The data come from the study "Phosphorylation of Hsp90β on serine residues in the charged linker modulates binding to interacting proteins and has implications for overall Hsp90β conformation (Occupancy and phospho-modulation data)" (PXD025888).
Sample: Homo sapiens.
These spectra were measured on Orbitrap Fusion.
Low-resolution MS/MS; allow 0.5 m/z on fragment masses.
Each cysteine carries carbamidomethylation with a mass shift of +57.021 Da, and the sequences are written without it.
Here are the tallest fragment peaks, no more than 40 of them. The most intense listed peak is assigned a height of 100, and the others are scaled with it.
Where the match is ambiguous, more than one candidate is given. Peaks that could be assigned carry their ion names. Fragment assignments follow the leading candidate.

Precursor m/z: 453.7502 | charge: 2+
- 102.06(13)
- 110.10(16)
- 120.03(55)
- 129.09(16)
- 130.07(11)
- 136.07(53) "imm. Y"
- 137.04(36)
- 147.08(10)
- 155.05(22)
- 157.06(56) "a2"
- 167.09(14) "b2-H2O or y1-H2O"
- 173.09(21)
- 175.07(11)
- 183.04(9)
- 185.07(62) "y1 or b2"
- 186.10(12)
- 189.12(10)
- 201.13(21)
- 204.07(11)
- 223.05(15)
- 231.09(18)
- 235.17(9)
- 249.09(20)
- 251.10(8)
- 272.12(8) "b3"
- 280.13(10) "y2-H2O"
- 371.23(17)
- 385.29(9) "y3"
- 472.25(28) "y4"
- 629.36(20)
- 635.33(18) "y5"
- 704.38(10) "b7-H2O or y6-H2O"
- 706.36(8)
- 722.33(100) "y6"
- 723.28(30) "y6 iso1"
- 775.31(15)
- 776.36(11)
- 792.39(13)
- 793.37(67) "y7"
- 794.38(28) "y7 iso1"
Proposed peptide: IASYSSLR[Label:13C(6)15N(4)], almost certain, 99%
Elemental formula: C33[13C]6H65N7[15N]4O13
Error: +1.4 ppm
Explained intensity: 53%
Bond coverage: 5 of 7
Source protein: Integrator complex assembly factor BRAT1 (BRAT1, Q6PJG6)
Organism: Homo sapiens
Order not shown by the fragments: S6-R8